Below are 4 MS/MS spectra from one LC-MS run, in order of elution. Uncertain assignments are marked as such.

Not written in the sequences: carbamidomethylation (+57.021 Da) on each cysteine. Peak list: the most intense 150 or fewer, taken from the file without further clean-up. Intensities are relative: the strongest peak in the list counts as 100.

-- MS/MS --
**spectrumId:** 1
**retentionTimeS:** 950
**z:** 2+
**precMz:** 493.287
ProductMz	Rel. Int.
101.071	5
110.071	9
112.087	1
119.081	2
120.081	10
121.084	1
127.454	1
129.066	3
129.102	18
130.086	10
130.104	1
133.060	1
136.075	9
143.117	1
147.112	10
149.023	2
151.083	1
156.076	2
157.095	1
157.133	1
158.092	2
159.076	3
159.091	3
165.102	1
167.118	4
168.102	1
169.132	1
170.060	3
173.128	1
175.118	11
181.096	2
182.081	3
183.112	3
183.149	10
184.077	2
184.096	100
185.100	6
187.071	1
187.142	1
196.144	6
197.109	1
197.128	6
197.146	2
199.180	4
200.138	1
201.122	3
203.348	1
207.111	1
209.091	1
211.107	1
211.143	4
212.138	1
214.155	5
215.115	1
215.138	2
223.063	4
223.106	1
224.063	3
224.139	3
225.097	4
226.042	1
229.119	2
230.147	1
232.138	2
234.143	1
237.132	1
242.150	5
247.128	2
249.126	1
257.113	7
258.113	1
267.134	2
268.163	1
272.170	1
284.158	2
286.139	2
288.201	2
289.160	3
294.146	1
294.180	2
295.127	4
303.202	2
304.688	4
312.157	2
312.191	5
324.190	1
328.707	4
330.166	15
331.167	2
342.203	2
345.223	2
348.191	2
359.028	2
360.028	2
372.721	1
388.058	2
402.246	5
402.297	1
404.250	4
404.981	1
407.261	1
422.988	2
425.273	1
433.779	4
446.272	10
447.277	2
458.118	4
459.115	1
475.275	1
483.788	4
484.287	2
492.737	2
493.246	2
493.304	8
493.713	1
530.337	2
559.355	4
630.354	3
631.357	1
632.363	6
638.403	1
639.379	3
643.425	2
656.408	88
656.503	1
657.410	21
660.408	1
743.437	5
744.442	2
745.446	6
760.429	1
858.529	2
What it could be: no confident match
Precursor neutral mass: 984.559 Da

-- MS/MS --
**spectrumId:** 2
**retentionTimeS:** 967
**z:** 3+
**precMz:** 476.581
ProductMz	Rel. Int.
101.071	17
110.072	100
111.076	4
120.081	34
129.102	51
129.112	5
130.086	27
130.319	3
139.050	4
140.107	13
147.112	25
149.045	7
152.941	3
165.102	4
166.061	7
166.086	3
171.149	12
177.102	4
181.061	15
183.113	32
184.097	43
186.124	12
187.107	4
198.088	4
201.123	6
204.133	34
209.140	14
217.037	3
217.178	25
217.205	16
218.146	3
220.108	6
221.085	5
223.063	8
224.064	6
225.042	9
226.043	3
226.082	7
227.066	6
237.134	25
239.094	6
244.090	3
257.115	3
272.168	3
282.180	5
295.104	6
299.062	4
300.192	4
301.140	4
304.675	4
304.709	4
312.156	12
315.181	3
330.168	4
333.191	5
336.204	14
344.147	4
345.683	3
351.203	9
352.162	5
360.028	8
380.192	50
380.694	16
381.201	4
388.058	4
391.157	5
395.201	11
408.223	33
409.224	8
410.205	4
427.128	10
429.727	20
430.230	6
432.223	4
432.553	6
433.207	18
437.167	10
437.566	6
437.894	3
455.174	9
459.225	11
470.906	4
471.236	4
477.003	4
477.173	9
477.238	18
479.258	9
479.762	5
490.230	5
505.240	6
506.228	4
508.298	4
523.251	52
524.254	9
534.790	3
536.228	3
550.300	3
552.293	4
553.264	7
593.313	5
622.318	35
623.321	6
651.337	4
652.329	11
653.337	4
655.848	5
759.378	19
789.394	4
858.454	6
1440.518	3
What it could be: no peptide assigned
Precursor neutral mass: 1426.721 Da

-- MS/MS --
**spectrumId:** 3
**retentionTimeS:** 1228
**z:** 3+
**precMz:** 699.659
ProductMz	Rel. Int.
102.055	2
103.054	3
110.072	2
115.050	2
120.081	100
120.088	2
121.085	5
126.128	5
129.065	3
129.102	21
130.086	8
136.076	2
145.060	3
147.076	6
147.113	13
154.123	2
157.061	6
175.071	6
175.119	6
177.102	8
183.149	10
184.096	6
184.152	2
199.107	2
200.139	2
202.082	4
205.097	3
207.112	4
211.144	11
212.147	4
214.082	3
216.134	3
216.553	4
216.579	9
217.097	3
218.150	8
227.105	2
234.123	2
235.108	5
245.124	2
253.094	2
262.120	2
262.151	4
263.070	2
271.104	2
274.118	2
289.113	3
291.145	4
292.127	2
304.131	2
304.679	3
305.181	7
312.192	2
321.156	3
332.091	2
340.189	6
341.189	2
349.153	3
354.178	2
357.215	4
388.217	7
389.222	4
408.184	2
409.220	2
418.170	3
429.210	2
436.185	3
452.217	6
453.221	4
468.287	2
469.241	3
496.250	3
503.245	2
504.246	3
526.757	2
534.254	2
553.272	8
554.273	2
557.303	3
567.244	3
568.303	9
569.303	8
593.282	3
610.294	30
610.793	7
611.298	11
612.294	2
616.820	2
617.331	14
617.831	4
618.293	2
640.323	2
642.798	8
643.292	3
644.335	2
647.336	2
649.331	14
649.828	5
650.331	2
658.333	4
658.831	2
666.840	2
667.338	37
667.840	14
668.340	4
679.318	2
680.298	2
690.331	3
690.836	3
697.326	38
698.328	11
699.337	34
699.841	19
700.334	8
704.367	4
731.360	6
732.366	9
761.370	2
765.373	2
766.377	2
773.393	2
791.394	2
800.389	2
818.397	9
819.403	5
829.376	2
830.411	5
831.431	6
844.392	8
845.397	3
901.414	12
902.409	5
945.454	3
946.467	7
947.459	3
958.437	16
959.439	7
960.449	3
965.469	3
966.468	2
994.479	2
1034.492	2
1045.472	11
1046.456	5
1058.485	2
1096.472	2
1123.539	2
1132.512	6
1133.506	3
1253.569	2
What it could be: no peptide assigned
Precursor neutral mass: 2095.955 Da

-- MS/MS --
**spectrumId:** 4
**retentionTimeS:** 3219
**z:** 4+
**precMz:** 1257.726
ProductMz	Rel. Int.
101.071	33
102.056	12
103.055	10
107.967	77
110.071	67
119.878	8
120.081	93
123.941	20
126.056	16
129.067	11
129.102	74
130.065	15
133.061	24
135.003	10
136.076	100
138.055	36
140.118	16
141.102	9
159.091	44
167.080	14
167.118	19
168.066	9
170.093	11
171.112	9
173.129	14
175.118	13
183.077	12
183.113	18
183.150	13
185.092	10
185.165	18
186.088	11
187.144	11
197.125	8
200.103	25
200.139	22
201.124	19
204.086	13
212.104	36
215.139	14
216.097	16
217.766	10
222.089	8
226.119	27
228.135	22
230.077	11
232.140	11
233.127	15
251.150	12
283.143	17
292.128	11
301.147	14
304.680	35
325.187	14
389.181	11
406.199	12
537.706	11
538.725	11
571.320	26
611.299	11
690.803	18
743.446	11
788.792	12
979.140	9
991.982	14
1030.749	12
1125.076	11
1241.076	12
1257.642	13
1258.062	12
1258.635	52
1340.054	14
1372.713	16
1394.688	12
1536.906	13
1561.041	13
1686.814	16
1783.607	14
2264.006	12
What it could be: unassigned
Precursor neutral mass: 5026.875 Da

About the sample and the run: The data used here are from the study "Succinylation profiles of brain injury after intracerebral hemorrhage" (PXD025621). Biological source: Mus musculus. The study asks how lysine succinylation of brain proteins changes after intracerebral hemorrhage in mice. Hemorrhage was induced by collagenase injection into the left striatum, with saline-injected sham controls. Brain tissue was taken 3 days later for label-free quantitative succinylproteomics, with three biological replicates per group. Sample conditions: strain: C57BL/6; material: brain tissue; treatment: sham (saline injection); time: 3 days after surgery; extract: succinyllysine-enriched peptides. Proteins were proteolysed with trypsin. Precursors were fragmented using HCD; instrument: Q Exactive HF.